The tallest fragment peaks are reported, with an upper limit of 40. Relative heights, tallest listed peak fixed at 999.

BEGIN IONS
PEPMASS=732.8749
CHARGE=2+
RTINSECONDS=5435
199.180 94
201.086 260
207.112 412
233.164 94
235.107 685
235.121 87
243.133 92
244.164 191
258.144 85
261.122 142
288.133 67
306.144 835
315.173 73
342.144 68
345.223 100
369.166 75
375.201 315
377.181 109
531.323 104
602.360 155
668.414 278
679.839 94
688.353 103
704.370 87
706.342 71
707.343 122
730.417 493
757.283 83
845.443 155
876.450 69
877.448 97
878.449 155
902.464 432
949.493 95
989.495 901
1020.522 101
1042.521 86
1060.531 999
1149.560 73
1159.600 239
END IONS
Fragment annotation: y3+ +AVR = 345.223, y5+ +SV = 531.323, y6+ +A = 602.360, y8+ +GA = 730.417, y9+ +D = 845.443, y10+ +G = 902.464, y11+ +S = 989.495, y12+ +A = 1060.531, y13+ +V = 1159.600, b2+ +SF = 235.107, b3+ +A = 306.144, y12-H2O+ = 1042.521, b3-H2O+ = 288.133, a2+ = 207.112, int(VAS) = 258.144
Rank 1: SFAVASGDGAASVAVR [0.99]
Explained intensity: 66%
Taxon: Chlorobaculum tepidum
Residues whose order the peaks leave open: S1-F2, G9-A10, S12-V13, A14-R16

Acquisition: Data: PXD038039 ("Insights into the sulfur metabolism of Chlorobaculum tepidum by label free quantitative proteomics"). Source organism: Chlorobaculum tepidum TLS. The protease here was trypsin. Peptides were fragmented with HCD.